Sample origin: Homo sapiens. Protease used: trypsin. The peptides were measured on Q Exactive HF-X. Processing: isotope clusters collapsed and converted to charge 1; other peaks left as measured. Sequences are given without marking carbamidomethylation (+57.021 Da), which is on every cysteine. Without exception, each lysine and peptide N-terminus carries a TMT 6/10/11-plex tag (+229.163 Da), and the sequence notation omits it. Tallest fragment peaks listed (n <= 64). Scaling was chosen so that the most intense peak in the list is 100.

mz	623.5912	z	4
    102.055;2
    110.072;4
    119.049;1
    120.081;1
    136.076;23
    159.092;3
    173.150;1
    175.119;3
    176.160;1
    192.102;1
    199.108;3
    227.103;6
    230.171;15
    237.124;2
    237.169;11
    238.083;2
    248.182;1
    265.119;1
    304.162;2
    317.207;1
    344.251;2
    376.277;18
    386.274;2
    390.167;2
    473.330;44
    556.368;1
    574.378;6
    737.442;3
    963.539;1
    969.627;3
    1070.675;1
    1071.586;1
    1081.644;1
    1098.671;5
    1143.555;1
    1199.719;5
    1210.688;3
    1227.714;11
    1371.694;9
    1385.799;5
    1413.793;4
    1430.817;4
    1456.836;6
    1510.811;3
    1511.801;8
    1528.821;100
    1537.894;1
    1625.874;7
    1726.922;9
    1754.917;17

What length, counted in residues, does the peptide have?
Number of residues: 14.

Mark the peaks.
376.277 = y_1, 473.330 = y_2, 237.169 = y_2++, 574.378 = y_3, 737.442 = y_4, 963.539 = y_6, 386.274 = b_1, 969.627 = b_4, 1098.671 = b_5, 1227.714 = b_6, 1413.793 = b_7, 1528.821 = b_8, 1625.874 = b_9, 1754.917 = b_10, 556.368 = y_3-H2O, 1081.644 = b_5-NH3, 1210.688 = b_6-NH3, 1510.811 = b_8-H2O, 1511.801 = b_8-NH3, 1070.675 = a_5, 1199.719 = a_6, 1385.799 = a_7, 1726.922 = a_10, 199.108 = int TP, 227.103 = int PE, 237.124 = int YT-CO, 265.119 = int YT, 390.167 = int PEY, 102.055 = immonium E, 136.076 = immonium Y, 159.092 = immonium W, 230.171 = whole tag

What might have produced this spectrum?
RPKEEEWDPEYTPK (99%)